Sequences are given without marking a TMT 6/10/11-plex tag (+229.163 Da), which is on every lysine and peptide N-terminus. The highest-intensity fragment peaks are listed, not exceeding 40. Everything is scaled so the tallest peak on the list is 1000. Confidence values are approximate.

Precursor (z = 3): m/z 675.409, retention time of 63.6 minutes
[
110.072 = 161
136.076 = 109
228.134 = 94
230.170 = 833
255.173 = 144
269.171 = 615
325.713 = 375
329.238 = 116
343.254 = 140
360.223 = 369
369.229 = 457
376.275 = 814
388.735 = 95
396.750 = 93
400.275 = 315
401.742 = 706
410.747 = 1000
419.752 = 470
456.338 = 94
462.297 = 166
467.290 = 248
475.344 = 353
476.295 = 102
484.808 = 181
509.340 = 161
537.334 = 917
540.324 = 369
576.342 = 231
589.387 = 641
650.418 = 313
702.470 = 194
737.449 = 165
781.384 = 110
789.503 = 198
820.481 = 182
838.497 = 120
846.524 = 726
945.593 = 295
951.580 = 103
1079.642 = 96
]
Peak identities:
376.275	y1+ +K
475.344	y2+ +V
589.387	y3+ +N
702.470	y4+ +L
789.503	y5+ +S
846.524	y6+ +G
945.593	y7+ +V
329.238	b1+ +V
400.275	b2+ +A
537.334	b3+ +H
269.171	b3++
650.418	b4+ +L
325.713	b4++
737.449	b5+ +S
369.229	b5++
838.497	b6+ +T
419.752	b6++
951.580	b7+ +L
476.295	b7++
1079.642	b8+ +Q
540.324	b8++
360.223	b5-H2O++
820.481	b6-H2O+
410.747	b6-H2O++
467.290	b7-H2O++
509.340	a3+
228.134	internal QV
110.072	imm H
230.170	cleaved tag
ID: VAHLSTLQVGSLNVK
Reliability: 99%
PTMs: only the fixed ones
Calculated mass: 2023.2196 Da
Cleavages seen: 14 of 14
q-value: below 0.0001
From protein: Hydroxyacylglutathione hydrolase, mitochondrial (HAGH, A0A3Q2HK14)
Residues: 138-152
Protein's organism: Equus caballus
Order not shown by the fragments: none

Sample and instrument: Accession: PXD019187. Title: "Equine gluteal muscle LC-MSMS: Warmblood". Taxon: Equus caballus. Conditions of this sample: strain: Warmblood; material: gluteus medius muscle; mixed groups: myofibrillar myopathy and control horses in one TMT10 set; extract: RIPA buffer protein extract, tryptic peptides. The digestion used trypsin. Acquired on Q Exactive HF.